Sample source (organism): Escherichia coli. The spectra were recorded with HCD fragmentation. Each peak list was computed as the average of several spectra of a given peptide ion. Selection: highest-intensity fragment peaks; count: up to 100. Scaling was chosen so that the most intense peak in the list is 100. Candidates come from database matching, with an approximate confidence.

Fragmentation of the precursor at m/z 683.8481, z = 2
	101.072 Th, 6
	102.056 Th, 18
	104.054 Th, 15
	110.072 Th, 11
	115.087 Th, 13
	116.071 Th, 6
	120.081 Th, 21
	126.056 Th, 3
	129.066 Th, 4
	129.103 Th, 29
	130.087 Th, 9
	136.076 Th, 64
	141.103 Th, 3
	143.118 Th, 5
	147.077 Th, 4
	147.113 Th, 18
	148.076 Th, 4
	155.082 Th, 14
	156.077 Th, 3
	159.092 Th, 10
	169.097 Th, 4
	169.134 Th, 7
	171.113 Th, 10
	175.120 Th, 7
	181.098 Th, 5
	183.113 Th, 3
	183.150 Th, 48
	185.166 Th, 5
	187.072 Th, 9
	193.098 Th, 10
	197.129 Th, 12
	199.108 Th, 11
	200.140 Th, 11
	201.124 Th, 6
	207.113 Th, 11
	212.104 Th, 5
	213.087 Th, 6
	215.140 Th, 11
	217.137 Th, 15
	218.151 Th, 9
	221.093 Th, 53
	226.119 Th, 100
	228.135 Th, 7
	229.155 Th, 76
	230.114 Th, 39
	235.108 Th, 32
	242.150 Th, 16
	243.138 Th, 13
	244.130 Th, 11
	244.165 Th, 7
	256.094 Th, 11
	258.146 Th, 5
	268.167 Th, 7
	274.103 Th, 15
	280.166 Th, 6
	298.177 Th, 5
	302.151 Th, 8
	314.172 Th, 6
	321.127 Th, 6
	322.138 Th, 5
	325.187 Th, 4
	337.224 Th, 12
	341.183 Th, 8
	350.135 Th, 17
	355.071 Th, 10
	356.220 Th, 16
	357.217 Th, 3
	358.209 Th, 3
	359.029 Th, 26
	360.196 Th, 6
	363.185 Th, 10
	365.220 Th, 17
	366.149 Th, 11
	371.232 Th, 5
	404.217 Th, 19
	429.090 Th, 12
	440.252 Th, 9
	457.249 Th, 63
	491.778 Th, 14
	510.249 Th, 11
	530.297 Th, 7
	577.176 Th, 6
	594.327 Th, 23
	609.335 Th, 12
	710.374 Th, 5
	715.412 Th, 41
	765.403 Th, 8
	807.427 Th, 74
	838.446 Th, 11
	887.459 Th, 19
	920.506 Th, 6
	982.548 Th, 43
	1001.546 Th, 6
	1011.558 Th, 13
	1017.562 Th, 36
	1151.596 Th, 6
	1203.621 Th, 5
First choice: YGEPLPTVFSEK - 99%
Modifications: none
Chemical formula: C64H95N13O20
Matched intensity: 28%
Backbone bonds with an ion: 8 of 11
Order taken from the database: T7-F9, S10-E11
Assignments:
- y7, 807.43
- immonium Y, 136.08
- b2, 221.09
- y9, 1017.56
- y1-18, 129.10
- immonium F, 120.08
- y7^2, 404.22
- y1, 147.11
- immonium E, 102.06
- b3, 350.14
- y3, 363.19
- a2, 193.10
- y1-17, 130.09
- y8, 920.51
- int(PTV-18), 280.17
- a3, 322.14
- int(PTV), 298.18
- y6, 710.37
- y2-18, 258.15
- y11, 1203.62